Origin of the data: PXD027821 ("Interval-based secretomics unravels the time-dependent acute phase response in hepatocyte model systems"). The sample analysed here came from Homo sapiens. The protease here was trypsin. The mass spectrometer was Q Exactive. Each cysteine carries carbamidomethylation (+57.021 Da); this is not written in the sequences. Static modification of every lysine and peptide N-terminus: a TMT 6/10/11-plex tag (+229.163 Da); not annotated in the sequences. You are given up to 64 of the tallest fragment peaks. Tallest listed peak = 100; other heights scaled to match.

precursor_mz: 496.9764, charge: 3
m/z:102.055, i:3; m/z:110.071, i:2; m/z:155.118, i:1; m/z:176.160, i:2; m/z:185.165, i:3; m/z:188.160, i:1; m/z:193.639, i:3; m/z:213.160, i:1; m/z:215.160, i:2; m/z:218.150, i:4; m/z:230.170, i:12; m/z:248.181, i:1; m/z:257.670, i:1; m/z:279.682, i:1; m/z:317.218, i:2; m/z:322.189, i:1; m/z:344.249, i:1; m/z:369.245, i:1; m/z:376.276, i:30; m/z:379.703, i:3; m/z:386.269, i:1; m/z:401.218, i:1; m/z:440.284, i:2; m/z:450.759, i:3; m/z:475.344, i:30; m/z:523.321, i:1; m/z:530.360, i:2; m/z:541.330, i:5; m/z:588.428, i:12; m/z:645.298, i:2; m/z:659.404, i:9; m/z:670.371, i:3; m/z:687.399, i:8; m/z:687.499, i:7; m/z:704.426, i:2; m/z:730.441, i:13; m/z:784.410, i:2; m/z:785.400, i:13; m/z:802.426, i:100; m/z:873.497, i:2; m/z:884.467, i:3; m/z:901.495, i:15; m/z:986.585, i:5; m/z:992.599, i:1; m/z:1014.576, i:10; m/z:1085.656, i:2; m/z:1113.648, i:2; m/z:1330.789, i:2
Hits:
1. RATEDVLVK	99%
Modifications: only the fixed ones
Molecular formula: C60[13C]8H119N15[15N]2O19
Precursor error: -0.2 ppm
Bond coverage: 7 of 8
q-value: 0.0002
Protein: Calsyntenin-1 (CLSTN1, O94985)
Location: 246-254
Protein's organism: Homo sapiens
Neutral mass: 1487.907 Da
Fragment assignments: 102.06 [E immonium]; 185.17 [int(VL-CO)]; 193.64 [b1++]; 213.16 [int(VL)]; 230.17 [intact tag]; 279.68 [b3++]; 344.25 [y4++]; 376.28 [y1]; 386.27 [b1]; 440.28 [b2-NH3]; 475.34 [y2]; 530.36 [a3]; 541.33 [b3-NH3]; 588.43 [y3]; 659.40 [a4]; 670.37 [b4-NH3]; 687.40 [b4]; 687.50 [y4]; 784.41 [b5-H2O]; 785.40 [b5-NH3]; 802.43 [b5]; 873.50 [a6]; 884.47 [b6-NH3]; 901.50 [b6]; 986.59 [a7]; 1014.58 [b7]; 1085.66 [a8]; 1113.65 [b8]